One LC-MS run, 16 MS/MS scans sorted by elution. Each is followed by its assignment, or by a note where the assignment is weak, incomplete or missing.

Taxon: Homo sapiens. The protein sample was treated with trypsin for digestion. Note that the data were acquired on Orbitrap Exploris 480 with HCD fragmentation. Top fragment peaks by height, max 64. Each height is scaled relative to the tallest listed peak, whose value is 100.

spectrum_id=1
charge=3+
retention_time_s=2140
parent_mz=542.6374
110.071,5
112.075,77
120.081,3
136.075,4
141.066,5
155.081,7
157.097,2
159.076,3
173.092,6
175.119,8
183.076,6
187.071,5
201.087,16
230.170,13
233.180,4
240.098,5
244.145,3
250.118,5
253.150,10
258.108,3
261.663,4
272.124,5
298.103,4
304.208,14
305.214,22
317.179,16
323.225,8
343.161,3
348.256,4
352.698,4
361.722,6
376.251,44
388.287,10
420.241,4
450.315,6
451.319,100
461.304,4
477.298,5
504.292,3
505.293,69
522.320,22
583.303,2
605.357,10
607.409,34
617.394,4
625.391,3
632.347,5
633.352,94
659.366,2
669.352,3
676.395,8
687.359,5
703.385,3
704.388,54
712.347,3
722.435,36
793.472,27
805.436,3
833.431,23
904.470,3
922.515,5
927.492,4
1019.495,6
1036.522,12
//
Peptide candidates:
#1 (+304.21)-AEQAEAE(+14.02)QK(+304.21) 0.90
Elemental formula: C57[13C]14H118N14[15N]4O24; Calculated mass: 1624.8917 Da; Precursor error: -0.8 ppm; Matched intensity: 63%; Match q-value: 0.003; Source protein: Tropomyosin alpha-3 chain (TPM3, P06753); Location: 23-31
Fragment ions:
y_1 451.32
b_3 633.35
b_2 505.29
b_4 704.39
b_1 376.25
y_3 722.44
y_4 793.47
b_5 833.43
tag ion 305.21
int AE 201.09
a_3 605.36
a_4 676.40
int AE-CO 173.09
y_3^2+ 361.72
int AE-H2O 183.08
a_2 477.30
b_4-NH3 687.36
int E(+14.02)Q 272.12
int EQ-H2O 240.10
y_5 922.52
a_1 348.26
a_5 805.44
b_6 904.47
int EQ 258.11
int AE(+14.02)Q 343.16

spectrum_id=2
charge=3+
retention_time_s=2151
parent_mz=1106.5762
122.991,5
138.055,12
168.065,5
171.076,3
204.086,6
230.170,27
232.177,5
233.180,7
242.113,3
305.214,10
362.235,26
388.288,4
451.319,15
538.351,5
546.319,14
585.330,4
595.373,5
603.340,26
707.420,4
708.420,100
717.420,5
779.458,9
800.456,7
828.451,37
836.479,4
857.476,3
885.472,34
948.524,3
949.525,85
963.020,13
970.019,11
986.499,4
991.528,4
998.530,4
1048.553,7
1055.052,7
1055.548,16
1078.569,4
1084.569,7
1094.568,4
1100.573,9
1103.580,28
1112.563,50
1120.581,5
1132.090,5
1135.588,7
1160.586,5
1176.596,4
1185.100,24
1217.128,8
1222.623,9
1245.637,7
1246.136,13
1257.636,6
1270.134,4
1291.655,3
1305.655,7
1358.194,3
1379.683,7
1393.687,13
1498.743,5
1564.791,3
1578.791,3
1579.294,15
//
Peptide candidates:
#1 (+304.21)-GPSGPQGP(+15.99)GGPP(+15.99)GP(+15.99)K(+304.21)GNSGEP(+15.99)GAP(+15.99)GSK(+304.21) 0.75
Fragment ions:
y_4 708.42
y_7 949.53
b_10 1112.56
b_6 828.45
b_7 885.47
y_17^2+ 1103.58
b_4 603.34
b_1 362.24
b_20^2+ 1185.10
b_9 1055.55
y_1 451.32
b_3 546.32
y_21^2+ iso1 1246.14
y_12 1393.69
b_15^2+ 963.02
y_14^2+ 970.02
tag ion 305.21
prec-H2O^3+ 1100.57
y_5 779.46
y_10 1222.62
y_20^2+ 1217.13
a_6 800.46
y_21^2+ 1245.64
y_9 1135.59
a_10 1084.57
b_13 1379.68
b_23^2+ 1305.66
y_16^2+ 1055.05
b_17^2+ 1048.55
y_2 538.35
y_3 595.37
y_18^2+ 1132.09
b_19^2+ 1120.58
int P(+15.99)K(+304.21)GN 717.42
b_22^2+ 1270.13
y_8 1078.57
y_6 836.48
b_20-NH3^2+ 1176.60
b_4-H2O 585.33
b_16^2+ 991.53
b_8 998.53
int PSG 242.11
y_23^2+ 1358.19
int GP(+15.99) 171.08
a_7 857.48

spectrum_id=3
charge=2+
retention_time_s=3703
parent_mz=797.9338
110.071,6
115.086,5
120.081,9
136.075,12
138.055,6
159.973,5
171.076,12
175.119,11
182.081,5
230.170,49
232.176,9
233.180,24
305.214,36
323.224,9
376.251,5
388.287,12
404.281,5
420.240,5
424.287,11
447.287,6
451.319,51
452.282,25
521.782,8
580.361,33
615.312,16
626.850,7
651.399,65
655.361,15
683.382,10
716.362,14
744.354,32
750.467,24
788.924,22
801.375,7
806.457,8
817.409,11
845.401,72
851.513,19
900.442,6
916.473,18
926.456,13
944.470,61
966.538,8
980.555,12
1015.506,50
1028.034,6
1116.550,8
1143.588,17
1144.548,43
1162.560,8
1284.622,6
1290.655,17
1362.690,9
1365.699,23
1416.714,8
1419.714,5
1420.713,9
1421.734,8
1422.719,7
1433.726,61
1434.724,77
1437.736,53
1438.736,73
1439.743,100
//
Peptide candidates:
#1 (+304.21)-FM(+31.99)ETVAEK(+304.21) 0.90
Elemental formula: C58[13C]14H117N11[15N]4O22S; Calculated mass: 1593.8569 Da; Precursor error: -2.4 ppm; Matched intensity: 48%; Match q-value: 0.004; Source protein: Clusterin (CLU, P10909); Location: 430-437
Fragment ions:
b_4 845.40
y_3 651.40
b_5 944.47
y_1 451.32
b_6 1015.51
b_7 1144.55
tag ion 305.21
y_2 580.36
b_3 744.35
b_1 452.28
y_4 750.47
prec-H2O^2+ 788.92
y_5 851.51
a_5 916.47
y_7 1143.59
b_2 615.31
a_3 716.36
b_5-H2O 926.46
y_6 980.56
a_1 424.29
a_4 817.41
imm. F 120.08
a_7 1116.55

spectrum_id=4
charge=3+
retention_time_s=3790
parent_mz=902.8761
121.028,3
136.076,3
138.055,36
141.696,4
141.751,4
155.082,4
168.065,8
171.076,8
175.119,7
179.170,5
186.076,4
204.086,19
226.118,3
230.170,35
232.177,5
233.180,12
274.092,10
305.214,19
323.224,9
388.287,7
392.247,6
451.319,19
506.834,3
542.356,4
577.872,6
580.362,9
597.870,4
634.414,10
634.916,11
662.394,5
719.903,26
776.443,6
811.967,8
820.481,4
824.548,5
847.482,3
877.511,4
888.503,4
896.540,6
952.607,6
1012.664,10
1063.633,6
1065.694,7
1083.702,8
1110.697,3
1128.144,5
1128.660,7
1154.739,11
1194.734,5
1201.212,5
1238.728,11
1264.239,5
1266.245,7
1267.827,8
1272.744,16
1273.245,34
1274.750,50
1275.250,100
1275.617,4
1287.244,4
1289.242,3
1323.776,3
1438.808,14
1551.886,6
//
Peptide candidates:
#1 (+304.21)-SK(+304.21)QLEEDIAAK(+304.21)EK(+304.21) isolated at M+1 0.99
Elemental formula: C95[13C]28H209N21[15N]8O36; Calculated mass: 2704.6117 Da; Matched intensity: 34%; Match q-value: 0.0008; Source protein: Isoform 6 of Tropomyosin alpha-1 chain (TPM1, P09493-6); Location: 36-48
Fragment ions:
b_7^2+ 719.90
y_1 451.32
tag ion 305.21
b_7 1438.81
y_6^2+ iso1 634.92
y_5 1154.74
y_6^2+ 634.41
y_3 1012.66
y_2 580.36
y_6 1267.83
y_4 1083.70
b_9^2+ 811.97
b_4 1065.69
y_5^2+ 577.87
prec-H2O^3+ 896.54
b_11^2+ 1063.63
b_1 392.25
b_3 952.61
b_8^2+ 776.44
b_8 1551.89
b_2 824.55
b_6^2+ 662.39
b_5 1194.73
b_5^2+ 597.87
y_4^2+ 542.36
y_10^2+ 877.51
y_3^2+ 506.83
b_6 1323.78
b_10^2+ 847.48

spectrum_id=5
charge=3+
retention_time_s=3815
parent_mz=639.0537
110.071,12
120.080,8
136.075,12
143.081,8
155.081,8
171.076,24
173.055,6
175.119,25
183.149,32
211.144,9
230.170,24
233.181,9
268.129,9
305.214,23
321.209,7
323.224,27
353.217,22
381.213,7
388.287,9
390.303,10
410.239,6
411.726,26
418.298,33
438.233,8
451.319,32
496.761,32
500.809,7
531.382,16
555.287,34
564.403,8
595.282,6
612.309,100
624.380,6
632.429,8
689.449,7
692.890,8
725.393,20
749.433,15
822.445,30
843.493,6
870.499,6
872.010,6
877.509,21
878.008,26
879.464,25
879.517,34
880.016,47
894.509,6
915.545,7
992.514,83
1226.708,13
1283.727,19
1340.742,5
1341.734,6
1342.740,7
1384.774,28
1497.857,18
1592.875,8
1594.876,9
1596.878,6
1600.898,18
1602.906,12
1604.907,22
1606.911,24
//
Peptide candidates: unidentified

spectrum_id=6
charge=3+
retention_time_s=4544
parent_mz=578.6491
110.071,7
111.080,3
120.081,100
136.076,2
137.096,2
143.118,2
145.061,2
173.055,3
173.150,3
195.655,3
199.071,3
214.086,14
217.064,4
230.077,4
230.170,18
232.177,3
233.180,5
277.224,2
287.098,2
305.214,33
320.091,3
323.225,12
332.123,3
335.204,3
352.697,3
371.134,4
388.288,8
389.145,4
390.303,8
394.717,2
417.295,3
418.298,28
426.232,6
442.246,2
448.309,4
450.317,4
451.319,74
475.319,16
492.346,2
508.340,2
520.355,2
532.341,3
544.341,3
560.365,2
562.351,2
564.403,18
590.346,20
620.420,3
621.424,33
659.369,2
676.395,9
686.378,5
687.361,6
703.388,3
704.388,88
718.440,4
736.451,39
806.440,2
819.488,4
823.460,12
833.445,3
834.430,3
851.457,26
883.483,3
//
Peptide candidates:
#1 (+304.21)-IGN(+0.98)NFM(+15.99)DGLK(+304.21) 0.98
Elemental formula: C64[13C]14H126N14[15N]4O23S; Calculated mass: 1732.9315 Da; Precursor error: -3.5 ppm; Matched intensity: 78%; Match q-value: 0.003; Source protein: Calponin-1 (CNN1, P51911); Location: 46-55
Fragment ions:
imm. F 120.08
b_4 704.39
y_1 451.32
y_4 736.45
y_3 621.42
tag ion 305.21
b_1 418.30
b_5 851.46
b_3 590.35
y_2 564.40
b_2 475.32
a_5 823.46
a_4 676.40
a_1 390.30
b_4-NH3 687.36
b_4-H2O 686.38
y_4-H2O 718.44
y_5-CH4SO 819.49
int N(+0.98)N 230.08
b_5-NH3 834.43
b_5-H2O 833.45
int GN(+0.98) 173.06
int M(+15.99)DG 320.09
y_5 883.48
int GN(+0.98)-CO 145.06
a_3 562.35
int GN(+0.98)N 287.10
y_5^2+ 442.25

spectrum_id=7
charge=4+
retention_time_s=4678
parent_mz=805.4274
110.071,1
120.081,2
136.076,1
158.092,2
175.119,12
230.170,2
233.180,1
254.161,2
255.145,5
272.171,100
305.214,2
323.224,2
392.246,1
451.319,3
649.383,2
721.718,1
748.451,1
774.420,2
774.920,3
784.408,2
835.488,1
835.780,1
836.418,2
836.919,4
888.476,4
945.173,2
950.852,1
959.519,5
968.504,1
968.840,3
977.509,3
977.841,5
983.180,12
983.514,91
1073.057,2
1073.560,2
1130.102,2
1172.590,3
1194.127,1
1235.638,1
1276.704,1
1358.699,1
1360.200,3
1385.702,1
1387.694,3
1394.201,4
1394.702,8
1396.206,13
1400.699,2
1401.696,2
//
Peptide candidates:
#1 (+304.21)-SSGIVSLGVGDRN(+0.98)IDRTELQTITNDPR 0.85
Elemental formula: C128[13C]7H229N39[15N]2O49; Calculated mass: 3217.6863 Da; Precursor error: -1.8 ppm; Matched intensity: 46%; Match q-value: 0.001; Source protein: Collagen alpha-3(VI) chain (COL6A3, P12111); Location: 1565-1591
Fragment ions:
y_2 272.17
y_1 175.12
b_25^3+ 983.18
y_2-NH3 255.15
b_15^2+ 888.48
b_13^2+ iso1 774.92
prec^3+ 1073.56
b_4 649.38
y_2-H2O 254.16
tag ion 305.21
b_18-NH3^2+ 1073.06
y_1-NH3 158.09
b_13^2+ 774.42
b_6 835.49
b_5 748.45
b_1 392.25
b_11 1276.70

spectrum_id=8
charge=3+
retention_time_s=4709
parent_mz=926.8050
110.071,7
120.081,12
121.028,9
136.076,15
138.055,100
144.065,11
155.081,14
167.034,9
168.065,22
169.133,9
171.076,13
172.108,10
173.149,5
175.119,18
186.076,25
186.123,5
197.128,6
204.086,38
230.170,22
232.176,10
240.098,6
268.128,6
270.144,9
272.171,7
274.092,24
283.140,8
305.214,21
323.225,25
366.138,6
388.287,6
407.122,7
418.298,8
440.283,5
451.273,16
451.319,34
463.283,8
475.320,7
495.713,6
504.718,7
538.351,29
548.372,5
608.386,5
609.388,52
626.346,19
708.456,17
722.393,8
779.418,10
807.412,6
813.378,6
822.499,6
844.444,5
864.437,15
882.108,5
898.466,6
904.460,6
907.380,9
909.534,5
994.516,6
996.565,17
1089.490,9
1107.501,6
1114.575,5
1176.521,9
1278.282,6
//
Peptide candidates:
#1 M(+15.99)SGDLSSNVTVSVTSSTISSNVASK(+304.21) 0.90
Elemental formula: C107[13C]7H197N29[15N]2O46S; Calculated mass: 2777.3925 Da; Precursor error: +0.2 ppm; Matched intensity: 28%; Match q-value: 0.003; Source protein: Keratin, type II cytoskeletal 2 epidermal (KRT2, P35908); Location: 491-515
Fragment ions:
y_3 609.39
y_1 451.32
y_2 538.35
tag ion 305.21
y_7 996.57
y_4 708.46
b_2-CH4SO 171.08
b_11-H2O 1089.49
b_9 907.38
b_12-H2O 1176.52
b_4 407.12
b_11 1107.50
y_5 822.50
y_6 909.53

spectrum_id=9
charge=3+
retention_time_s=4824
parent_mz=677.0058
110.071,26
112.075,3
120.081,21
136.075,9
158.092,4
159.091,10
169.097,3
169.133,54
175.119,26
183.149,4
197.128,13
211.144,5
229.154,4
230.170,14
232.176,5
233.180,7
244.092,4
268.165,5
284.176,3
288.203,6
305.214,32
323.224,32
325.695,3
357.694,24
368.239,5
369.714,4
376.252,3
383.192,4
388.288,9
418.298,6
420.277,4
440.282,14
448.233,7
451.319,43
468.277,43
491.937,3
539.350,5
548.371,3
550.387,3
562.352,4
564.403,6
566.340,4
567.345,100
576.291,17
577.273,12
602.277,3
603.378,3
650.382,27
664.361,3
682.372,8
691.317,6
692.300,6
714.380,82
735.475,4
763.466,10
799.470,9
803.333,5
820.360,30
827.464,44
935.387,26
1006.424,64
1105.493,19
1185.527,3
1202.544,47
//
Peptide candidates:
#1 (+304.21)-YVM(+15.99)LPVADQDQ(+0.98)C(+57.02)IR 0.75
#2 (+304.21)-YVM(+15.99)LPVADQ(+0.98)DQC(+57.02)IR 0.25
The fragments leave the site open.
Source protein: Haptoglobin (HP, P00738); Location: 298-311
Fragment ions under the best match:
b_2 567.35
b_3 714.38
y_8 1006.42
int PV-CO 169.13
y_10 1202.54
b_4 827.46
b_1 468.28
tag ion 305.21
y_6 820.36
b_3-CH4SO 650.38
y_7 935.39
y_1 175.12
y_9 1105.49
a_1 440.28
int PV 197.13
y_4 577.27
b_4-CH4SO 763.47
imm. Y 136.08
a_4 799.47
y_3 448.23
y_2 288.20
y_5 692.30
a_2 539.35
int PVA 268.17
int LP 211.14
y_6-NH3 803.33
y_1-NH3 158.09
int LP-CO 183.15
int DQ 244.09
int PVAD 383.19
y_10-NH3 1185.53

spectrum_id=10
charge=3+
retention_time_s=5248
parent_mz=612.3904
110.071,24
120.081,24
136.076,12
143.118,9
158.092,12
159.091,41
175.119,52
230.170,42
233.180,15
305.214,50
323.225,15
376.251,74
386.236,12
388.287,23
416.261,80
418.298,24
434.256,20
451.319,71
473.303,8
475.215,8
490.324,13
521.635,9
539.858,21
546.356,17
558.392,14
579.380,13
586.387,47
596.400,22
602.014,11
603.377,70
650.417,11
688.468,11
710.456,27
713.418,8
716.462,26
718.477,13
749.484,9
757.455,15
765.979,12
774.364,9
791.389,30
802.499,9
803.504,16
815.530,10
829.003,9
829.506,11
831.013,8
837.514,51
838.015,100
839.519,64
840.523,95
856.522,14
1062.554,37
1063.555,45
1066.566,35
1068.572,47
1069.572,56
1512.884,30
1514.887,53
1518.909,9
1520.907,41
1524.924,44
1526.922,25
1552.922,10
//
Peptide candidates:
#1 (+304.21)-E(+14.02)VK(+304.21)VLLDQLR 0.45
Fragment ions:
y_3 416.26
y_1 175.12
tag ion 305.21
b_7^2+ 710.46
b_5^2+ 596.40
b_4^2+ 539.86
y_6 757.46
y_7 856.52
b_3^2+ 490.32
b_8-NH3^2+ 765.98
y_1-NH3 158.09

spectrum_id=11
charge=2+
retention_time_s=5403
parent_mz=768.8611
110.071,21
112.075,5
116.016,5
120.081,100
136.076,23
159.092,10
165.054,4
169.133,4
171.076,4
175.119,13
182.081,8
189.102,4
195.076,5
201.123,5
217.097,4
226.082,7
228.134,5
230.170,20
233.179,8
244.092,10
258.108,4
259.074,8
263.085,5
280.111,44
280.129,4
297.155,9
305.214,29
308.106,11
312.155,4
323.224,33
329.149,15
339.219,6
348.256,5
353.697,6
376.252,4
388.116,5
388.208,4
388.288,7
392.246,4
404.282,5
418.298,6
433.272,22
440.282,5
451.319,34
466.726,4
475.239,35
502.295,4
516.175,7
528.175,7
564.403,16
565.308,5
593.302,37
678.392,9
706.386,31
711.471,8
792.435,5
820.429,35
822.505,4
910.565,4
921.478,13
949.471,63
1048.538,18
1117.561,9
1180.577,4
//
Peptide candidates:
#1 (+304.21)-QC(+57.02)LNEVC(+57.02)FY 0.99
Elemental formula: C61[13C]7H102N14[15N]2O20S2; Calculated mass: 1535.7073 Da; Precursor error: +0.2 ppm; Matched intensity: 57%; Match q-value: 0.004; Source protein: Microfibrillar-associated protein 2 (MFAP2, P55001); Location: 116-124
Fragment ions:
imm. F 120.08
b_5 949.47
int C(+57.02)F-CO 280.11
b_2 593.30
b_4 820.43
b_3 706.39
tag ion 305.21
imm. Y 136.08
b_1 433.27
b_6 1048.54
y_2 329.15
a_5 921.48
int C(+57.02)F 308.11
int NE 244.09
a_3 678.39
y_1 182.08
int NE-H2O 226.08
a_4 792.44
a_2 565.31
int LN 228.13

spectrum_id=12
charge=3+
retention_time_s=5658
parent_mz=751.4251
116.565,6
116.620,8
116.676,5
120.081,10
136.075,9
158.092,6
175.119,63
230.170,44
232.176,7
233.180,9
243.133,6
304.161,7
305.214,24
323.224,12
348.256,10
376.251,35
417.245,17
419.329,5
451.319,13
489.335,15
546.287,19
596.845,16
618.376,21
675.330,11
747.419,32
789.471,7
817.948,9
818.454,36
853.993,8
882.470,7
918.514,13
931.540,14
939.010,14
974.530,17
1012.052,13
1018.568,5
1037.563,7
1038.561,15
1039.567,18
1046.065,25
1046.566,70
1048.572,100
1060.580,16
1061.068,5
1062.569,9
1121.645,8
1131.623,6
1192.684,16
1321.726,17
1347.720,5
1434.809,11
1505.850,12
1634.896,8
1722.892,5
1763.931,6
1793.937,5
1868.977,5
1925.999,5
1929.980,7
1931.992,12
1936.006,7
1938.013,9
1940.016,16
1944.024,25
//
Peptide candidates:
#1 (+304.21)-ALEEALEAK(+304.21)E(+14.02)ELER 0.85
Elemental formula: C86[13C]14H168N20[15N]4O33; Calculated mass: 2251.2557 Da; Precursor error: -1.0 ppm; Matched intensity: 47%; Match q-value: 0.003; Source protein: Myosin-11 (MYH11, P35749); Location: 1491-1504
Fragment ions:
y_1 175.12
b_5 818.45
b_1 376.25
b_4 747.42
tag ion 305.21
b_3 618.38
y_4 546.29
y_3 417.25
y_8 1321.73
y_7 1192.68
y_7^2+ 596.85
b_7 1060.58
b_2 489.34
y_13^2+ 939.01
b_6 931.54
b_11^2+ 918.51
y_10 1505.85
y_9 1434.81
a_1 348.26
y_11^2+ 817.95
b_10^2+ 853.99
y_11 1634.90
y_6 1121.65
y_2 304.16
y_12^2+ 882.47
y_12 1763.93
b_8 1131.62
int LE 243.13
y_1-NH3 158.09

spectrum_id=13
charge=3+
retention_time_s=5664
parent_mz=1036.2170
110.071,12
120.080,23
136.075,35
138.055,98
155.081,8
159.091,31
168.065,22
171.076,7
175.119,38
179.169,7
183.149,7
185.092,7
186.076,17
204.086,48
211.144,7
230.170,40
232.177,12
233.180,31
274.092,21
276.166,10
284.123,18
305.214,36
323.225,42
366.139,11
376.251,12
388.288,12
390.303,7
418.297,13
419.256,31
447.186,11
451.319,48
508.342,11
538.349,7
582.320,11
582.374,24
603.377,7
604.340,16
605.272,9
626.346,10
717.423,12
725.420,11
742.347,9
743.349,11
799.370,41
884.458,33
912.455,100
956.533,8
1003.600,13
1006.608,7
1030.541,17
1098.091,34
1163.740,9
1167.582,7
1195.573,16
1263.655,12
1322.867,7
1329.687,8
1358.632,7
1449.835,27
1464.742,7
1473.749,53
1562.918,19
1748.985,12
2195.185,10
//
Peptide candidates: unassigned

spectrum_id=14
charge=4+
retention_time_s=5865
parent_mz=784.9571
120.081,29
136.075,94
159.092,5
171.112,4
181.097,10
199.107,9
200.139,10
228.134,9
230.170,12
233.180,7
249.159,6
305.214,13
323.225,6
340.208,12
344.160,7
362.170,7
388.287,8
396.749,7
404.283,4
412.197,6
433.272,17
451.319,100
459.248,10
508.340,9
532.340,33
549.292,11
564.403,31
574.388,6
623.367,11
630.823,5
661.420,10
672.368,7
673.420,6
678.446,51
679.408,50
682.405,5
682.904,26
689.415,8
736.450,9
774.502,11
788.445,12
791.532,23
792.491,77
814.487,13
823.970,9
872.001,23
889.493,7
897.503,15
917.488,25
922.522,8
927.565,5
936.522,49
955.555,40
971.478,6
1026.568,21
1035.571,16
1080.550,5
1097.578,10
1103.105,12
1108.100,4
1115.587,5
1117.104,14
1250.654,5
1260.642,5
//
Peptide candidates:
#1 (+304.21)-QVFLYPE(+14.02)K(+304.21)DEPTYILNIK(+304.21) 0.80
#2 (+304.21)-QVFLYPEK(+304.21)D(+14.02)EPTYILNIK(+304.21) 0.05
The fragments leave the site open.
Source protein: Apolipoprotein B-100 (APOB, P04114); Location: 140-157
Fragment ions under the best match:
y_1 451.32
imm. Y 136.08
b_4 792.49
y_3 678.45
b_3 679.41
b_10^2+ 936.52
b_5 955.56
b_2 532.34
y_2 564.40
imm. F 120.08
int PE(+14.02)K(+304.21)DE 917.49
y_4 791.53
b_9^2+ 872.00
b_12-H2O^2+ 1026.57
b_1 433.27
b_12^2+ 1035.57
b_13^2+ 1117.10
tag ion 305.21
b_8^2+ 814.49
int PE(+14.02)K(+304.21)D 788.45
y_4-NH3 774.50
y_3-NH3 661.42
int PT-H2O 181.10
int LN-CO 200.14
int LN 228.13
int PT 199.11
int PTY-H2O 344.16
int PTY 362.17
int PE(+14.02)K(+304.21) 673.42
a_5 927.57
int PT-CO 171.11
b_13-H2O^2+ 1108.10

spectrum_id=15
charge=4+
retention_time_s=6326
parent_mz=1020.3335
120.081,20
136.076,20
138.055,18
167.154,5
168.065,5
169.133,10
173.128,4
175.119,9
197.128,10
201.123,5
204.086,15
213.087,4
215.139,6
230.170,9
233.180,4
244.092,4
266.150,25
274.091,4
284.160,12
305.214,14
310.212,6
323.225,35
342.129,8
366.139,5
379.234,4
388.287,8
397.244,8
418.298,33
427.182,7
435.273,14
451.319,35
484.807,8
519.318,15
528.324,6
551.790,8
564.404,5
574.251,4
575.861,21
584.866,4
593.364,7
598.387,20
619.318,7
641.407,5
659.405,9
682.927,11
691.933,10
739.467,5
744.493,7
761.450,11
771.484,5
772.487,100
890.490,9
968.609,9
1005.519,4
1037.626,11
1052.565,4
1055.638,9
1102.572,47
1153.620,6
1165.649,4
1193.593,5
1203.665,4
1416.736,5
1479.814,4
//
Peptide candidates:
#1 (+304.21)-LPSGLPVSLLTLYLDNNK(+304.21)ISNIPDEYFK(+304.21) isolated at M+2 0.85
Elemental formula: C171[13C]21H306N36[15N]6O53; Calculated mass: 4075.3067 Da; Matched intensity: 62%; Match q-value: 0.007; Source protein: Lumican (LUM, P51884); Location: 199-226
Fragment ions:
b_5 772.49
y_6 1102.57
y_1 451.32
b_1 418.30
int PVS-H2O 266.15
imm. F 120.08
y_2 598.39
imm. Y 136.08
tag ion 305.21
int PVS 284.16
y_3 761.45
b_8-H2O 1037.63
int PV-CO 169.13
int PV 197.13
b_8 1055.64
y_4 890.49
b_7 968.61
b_4 659.41
int PDE 342.13
int LPVS 397.24
y_6^2+ 551.79
a_5 744.49
int LPV 310.21
int LT 215.14
y_9 1416.74
int SL 201.12
y_5 1005.52
int SL-CO 173.13
int PD 213.09

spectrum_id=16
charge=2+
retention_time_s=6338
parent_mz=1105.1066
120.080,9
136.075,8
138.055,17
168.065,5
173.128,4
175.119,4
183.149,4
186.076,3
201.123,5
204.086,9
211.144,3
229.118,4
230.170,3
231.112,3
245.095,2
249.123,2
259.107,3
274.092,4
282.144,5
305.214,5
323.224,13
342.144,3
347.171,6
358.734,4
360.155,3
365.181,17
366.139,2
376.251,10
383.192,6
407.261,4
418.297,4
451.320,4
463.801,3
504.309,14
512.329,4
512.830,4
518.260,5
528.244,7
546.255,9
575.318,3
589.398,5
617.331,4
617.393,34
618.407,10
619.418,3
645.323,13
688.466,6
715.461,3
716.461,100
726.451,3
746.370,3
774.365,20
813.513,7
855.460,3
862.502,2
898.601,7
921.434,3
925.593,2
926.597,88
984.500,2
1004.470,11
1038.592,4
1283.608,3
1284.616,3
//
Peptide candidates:
#1 (+304.21)-AQLVPLPPSTYVEFTVSG 0.85
Elemental formula: C97[13C]7H162N20[15N]2O30; Calculated mass: 2208.2003 Da; Precursor error: -0.7 ppm; Matched intensity: 63%; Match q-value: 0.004; Source protein: Alpha-2-HS-glycoprotein (AHSG, P02765); Location: 188-205
Fragment ions:
b_4 716.46
b_6 926.60
b_3 617.39
b_2 504.31
int PPSTYV 645.32
b_1 376.25
int PPSTY 546.26
imm. F 120.08
imm. Y 136.08
a_6 898.60
b_5 813.51
a_4 688.47
int PPST 383.19
a_3 589.40
int PPS 282.14
tag ion 305.21
int TV 201.12
int VE 229.12
int PL-CO 183.15
int TV-CO 173.13
y_12 iso1 1284.62
int FT-H2O 231.11
int PL 211.14
y_12 1283.61
int FT 249.12